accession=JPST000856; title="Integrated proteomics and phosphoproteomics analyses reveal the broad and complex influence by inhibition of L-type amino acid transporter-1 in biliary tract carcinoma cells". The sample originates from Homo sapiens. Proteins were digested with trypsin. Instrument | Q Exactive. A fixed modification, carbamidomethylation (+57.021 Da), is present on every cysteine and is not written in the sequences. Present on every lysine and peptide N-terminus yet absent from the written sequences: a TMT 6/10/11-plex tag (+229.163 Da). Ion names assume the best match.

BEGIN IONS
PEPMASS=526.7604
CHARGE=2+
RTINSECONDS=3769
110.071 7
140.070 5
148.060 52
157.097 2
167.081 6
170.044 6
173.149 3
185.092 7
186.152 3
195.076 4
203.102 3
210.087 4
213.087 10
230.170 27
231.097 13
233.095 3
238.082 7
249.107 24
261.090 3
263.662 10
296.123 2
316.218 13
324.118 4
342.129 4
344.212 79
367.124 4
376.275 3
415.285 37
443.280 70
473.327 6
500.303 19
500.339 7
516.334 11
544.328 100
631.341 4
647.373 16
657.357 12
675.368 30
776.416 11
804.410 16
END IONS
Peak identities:
  148.060 y1 +E
  249.107 y2 +T
  344.212 b1 +N
  443.280 b2 +V
  544.328 b3 +T
  675.368 b4 +M
  804.410 b5 +E
  231.097 y2-18
  657.357 b4-18
  316.218 a1
  415.285 a2
  516.334 a3
  647.373 a4
  776.416 a5
  233.095 internal TM
  261.090 internal ME
  230.170 whole tag
Match: NVTMETE
Confidence in the match: high
Modifications: only the fixed ones
Chemical formula: C40[13C]4H74N9[15N]O17S
Calculated monoisotopic mass: 1051.5059 Da
Mass error: +0.4 ppm
Intensity explained: 80%
From protein: Signal recognition particle 9 kDa protein (SRP9, P49458)
Location: 80-86
Taxon: Homo sapiens
Precursor neutral mass: 1051.506 Da